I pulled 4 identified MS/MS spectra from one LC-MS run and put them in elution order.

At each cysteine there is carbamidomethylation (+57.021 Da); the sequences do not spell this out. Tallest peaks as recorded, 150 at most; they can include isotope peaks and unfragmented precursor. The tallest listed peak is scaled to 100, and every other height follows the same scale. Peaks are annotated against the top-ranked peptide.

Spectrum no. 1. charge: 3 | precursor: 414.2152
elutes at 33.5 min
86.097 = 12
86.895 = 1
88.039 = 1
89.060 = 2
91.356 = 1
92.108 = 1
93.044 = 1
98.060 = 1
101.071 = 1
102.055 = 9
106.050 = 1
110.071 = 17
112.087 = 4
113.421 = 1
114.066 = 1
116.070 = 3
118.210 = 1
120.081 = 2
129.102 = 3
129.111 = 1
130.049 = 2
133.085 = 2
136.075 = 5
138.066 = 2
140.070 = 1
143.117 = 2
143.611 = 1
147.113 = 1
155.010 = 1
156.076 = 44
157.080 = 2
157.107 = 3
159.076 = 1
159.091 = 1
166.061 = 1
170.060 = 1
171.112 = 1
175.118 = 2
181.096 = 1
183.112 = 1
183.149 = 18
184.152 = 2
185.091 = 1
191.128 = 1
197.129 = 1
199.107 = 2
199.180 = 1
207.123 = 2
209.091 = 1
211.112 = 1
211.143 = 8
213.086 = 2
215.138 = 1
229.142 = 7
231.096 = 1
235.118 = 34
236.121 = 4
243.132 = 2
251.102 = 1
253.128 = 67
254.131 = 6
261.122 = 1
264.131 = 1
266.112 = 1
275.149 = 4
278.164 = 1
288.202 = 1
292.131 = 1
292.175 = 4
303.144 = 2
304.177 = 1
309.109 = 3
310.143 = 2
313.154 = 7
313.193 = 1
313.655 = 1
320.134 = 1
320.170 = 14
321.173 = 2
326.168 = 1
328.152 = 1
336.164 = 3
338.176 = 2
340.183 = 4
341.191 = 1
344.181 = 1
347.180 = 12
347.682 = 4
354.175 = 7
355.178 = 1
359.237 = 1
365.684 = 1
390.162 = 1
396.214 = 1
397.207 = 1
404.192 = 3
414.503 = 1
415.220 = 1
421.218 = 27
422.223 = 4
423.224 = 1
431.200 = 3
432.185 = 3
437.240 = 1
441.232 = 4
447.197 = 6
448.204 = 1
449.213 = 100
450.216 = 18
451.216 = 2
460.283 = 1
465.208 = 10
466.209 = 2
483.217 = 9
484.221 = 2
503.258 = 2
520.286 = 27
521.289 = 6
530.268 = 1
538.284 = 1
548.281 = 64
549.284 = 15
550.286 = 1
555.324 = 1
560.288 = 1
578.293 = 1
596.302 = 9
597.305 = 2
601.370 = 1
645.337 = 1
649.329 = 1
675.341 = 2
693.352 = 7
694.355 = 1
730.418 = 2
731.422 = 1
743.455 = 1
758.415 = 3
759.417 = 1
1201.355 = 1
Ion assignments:
86.097: Imm-L/I
102.055: Imm-E
110.071: Imm-H
112.087: Imm-R-17
129.111: a1
136.075: Imm-Y
138.066: y1-18
156.076: y1
157.080: y1 iso1
171.112: internal TP-28
181.096: internal TP-18
183.149: internal PL-28
184.152: internal PL-28 iso1
197.129: internal VP
199.107: internal TP
211.143: internal PL
213.086: internal ET-18
215.138: internal LE-28
231.096: internal ET
235.118: y2-18
236.121: y2-18 iso1
243.132: internal LE
253.128: y2
254.131: y2 iso1
292.175: a2
303.144: b2-17
320.170: b2
321.173: b2 iso1
326.168: internal EVP
328.152: internal ETP
336.164: y3-18
338.176: y6-18^2
340.183: internal PLE
344.181: internal LET
347.180: y6^2
347.682: y6^2 iso1
354.175: y3
355.178: y3 iso1
421.218: a3
422.223: a3 iso1
423.224: a3 iso2
431.200: b3-18
432.185: b3-17
441.232: internal PLET
449.213: b3
450.216: b3 iso1
451.216: b3 iso2
465.208: y4-18
466.209: y4-18 iso1
483.217: y4
484.221: y4 iso1
520.286: a4
521.289: a4 iso1
530.268: b4-18
538.284: internal PLETP
548.281: b4
549.284: b4 iso1
550.286: b4 iso2
578.293: y5-18
596.302: y5
597.305: y5 iso1
645.337: b5
675.341: y6-18
693.352: y6
694.355: y6 iso1
730.418: a6
731.422: a6 iso1
758.415: b6
759.417: b6 iso1
Best hit: RYEVPLETPH
Match probability: 0.99
Alternative assignments: -
Measured neutral mass: 1239.624 Da

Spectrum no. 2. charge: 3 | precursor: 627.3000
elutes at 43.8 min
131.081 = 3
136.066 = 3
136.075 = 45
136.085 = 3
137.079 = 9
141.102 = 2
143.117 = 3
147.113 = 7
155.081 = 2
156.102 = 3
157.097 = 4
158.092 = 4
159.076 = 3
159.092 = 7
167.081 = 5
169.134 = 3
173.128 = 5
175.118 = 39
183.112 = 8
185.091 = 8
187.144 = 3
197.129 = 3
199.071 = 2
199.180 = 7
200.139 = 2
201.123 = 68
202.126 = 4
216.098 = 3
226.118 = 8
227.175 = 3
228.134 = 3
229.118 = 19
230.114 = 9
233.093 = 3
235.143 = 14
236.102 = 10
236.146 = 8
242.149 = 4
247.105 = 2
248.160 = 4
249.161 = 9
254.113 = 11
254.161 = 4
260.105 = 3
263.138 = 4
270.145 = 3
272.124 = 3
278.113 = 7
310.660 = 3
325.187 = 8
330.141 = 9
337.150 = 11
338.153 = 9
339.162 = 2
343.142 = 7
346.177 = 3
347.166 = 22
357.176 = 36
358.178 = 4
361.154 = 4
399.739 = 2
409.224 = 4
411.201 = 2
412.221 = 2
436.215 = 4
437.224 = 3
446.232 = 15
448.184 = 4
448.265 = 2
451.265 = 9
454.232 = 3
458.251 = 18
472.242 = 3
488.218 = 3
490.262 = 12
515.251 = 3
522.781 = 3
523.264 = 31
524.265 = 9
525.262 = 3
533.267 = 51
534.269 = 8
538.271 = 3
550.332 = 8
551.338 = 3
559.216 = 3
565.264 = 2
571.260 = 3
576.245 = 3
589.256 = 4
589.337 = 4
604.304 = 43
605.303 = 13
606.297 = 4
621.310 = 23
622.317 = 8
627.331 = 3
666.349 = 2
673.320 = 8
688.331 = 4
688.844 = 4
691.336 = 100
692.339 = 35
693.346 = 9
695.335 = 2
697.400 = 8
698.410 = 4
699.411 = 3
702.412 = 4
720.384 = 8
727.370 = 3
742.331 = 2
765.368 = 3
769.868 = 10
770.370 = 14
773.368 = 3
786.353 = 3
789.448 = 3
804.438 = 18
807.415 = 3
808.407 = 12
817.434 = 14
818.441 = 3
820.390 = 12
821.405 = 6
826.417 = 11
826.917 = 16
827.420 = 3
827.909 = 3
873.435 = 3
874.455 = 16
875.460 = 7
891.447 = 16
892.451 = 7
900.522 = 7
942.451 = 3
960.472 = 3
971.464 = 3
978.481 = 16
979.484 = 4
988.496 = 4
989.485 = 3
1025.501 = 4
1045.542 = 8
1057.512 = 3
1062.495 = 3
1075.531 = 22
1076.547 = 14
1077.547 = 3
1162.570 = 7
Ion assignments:
131.081: internal SA-28
157.097: internal VG
158.092: y1-17
159.076: internal SA
167.081: internal SP-18
175.118: y1
185.091: internal SP
201.123: a2
202.126: a2 iso1
216.098: internal QS
229.118: b2
230.114: internal TQ
233.093: internal MT
242.149: internal IQ
254.113: internal SPS-18
260.105: internal QM
272.124: internal SPS
330.141: y3-17
339.162: b3-18
343.142: internal QMT-18
347.166: y3
357.176: b3
358.178: b3 iso1
361.154: internal QMT
437.224: y9-18^2
446.232: y4
448.184: internal MTQS
472.242: internal PSSLS
488.218: b4
515.251: y5-18
533.267: y5
534.269: y5 iso1
538.271: y11^2
604.304: y6
605.303: y6 iso1
673.320: y7-18
691.336: y7
692.339: y7 iso1
693.346: y7 iso2
873.435: y9-18
891.447: y9
892.451: y9 iso1
960.472: y10-18
978.481: y10
979.484: y10 iso1
1075.531: y11
1162.570: y12
Best hit: DIQMTQSPSSLSASVGDR picked at isotope +1
Match probability: 0.90
Alternative assignments: -
Measured neutral mass: 1878.878 Da (M+1 peak)

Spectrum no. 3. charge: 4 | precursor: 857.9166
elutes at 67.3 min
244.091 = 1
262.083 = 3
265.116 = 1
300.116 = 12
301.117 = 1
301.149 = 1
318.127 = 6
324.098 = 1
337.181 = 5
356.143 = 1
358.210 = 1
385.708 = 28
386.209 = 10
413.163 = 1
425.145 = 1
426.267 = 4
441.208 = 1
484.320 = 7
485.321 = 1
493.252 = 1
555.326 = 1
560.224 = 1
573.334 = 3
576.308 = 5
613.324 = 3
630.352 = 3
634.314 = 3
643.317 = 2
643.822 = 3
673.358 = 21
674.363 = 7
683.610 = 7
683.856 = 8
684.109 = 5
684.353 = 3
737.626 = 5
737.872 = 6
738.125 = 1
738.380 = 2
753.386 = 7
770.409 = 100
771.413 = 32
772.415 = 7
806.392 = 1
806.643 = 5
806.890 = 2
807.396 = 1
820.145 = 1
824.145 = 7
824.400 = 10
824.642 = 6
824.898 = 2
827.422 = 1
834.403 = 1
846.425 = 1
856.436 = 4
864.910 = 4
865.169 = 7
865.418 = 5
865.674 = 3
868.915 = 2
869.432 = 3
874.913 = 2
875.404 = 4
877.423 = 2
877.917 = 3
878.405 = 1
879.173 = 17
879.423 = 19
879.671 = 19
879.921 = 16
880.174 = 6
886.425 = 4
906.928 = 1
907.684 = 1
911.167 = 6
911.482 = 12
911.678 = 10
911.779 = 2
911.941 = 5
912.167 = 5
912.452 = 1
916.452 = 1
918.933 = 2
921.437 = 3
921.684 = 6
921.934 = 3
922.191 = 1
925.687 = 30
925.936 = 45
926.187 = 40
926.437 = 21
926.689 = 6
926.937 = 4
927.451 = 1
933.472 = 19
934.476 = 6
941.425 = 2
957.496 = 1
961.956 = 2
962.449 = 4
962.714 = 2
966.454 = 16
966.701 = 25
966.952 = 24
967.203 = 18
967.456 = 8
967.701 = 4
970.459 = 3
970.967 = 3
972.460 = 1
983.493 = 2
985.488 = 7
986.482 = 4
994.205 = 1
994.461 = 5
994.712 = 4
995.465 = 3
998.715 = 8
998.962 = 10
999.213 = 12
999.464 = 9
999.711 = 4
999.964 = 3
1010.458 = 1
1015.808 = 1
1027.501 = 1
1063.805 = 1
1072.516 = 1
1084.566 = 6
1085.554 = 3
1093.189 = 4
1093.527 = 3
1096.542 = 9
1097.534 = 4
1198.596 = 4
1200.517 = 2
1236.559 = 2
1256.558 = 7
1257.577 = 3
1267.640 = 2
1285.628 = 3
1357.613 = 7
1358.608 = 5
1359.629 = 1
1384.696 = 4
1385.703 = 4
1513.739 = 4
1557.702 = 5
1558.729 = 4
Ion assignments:
301.149: internal VNS
337.181: y6^2
356.143: internal PEE
358.210: internal PIF
385.708: y7^2
386.209: y7^2 iso1
413.163: internal GPEE
425.145: internal TCY
426.267: b4
493.252: b9^2
555.326: b5-18
573.334: b5
576.308: y5
613.324: b6-17
630.352: b6
634.314: b12-18^2
643.317: b12^2
643.822: b12^2 iso1
673.358: y6
674.363: y6 iso1
683.856: b13-18^2
684.353: b13-18^2 iso1
753.386: y7-17
770.409: y7
771.413: y7 iso1
772.415: y7 iso2
834.403: b16-17^2
877.423: b17-18^2
877.917: b17-17^2
886.425: b17^2
916.452: y8-17
933.472: y8
934.476: y8 iso1
957.496: a9
970.459: b19-18^2
970.967: b19-18^2 iso1
985.488: b9
1027.501: b20-17^2
1084.566: b10
1096.542: y9
1198.596: b11
1256.558: y10
1267.640: b12-18
1285.628: b12
1357.613: y11
1358.608: y11 iso1
1384.696: b13
1385.703: b13 iso1
1513.739: b14
1557.702: y13
Best hit: KSPIFGPEEVNSVEGNSVSITCYYPPTSVNR picked at isotope +1
Match probability: 0.85
Alternative assignments: -
Measured neutral mass: 3427.637 Da (M+1 peak)

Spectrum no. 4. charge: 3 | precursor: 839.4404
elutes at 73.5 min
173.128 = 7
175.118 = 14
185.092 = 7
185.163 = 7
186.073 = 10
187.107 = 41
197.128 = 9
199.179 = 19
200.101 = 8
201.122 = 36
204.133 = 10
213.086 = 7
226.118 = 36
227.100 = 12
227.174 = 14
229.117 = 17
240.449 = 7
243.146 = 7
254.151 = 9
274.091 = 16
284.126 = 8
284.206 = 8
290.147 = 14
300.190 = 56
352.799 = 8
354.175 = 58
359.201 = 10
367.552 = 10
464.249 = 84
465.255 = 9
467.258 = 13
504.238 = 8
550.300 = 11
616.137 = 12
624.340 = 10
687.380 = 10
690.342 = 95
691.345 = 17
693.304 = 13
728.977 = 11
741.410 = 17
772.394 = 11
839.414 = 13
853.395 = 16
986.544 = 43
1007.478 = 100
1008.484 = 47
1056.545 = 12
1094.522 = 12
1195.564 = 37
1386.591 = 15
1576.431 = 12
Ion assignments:
185.092: internal SP
187.107: b2
199.179: internal LL-28
200.101: internal AQ
204.133: y2
226.118: internal PQ
227.100: internal PE
227.174: internal LL
300.190: b3
354.175: internal PQQ
464.249: y4
465.255: y4 iso1
467.258: internal LPQQ
504.238: y9^2
690.342: y6
691.345: y6 iso1
741.410: b7
1007.478: y9
1008.484: y9 iso1
1195.564: y11
Best hit: SVLLAQELPQQLTSPGYPEPYGK picked at isotope +1
Match probability: 0.90
Alternative assignments: -
Measured neutral mass: 2515.299 Da (M+1 peak)

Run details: The sample derives from Homo sapiens. Conditions of this sample: material: urine; method: MStern blot, Q Exactive, 75 min gradient, DDA. The method of fragmentation was HCD.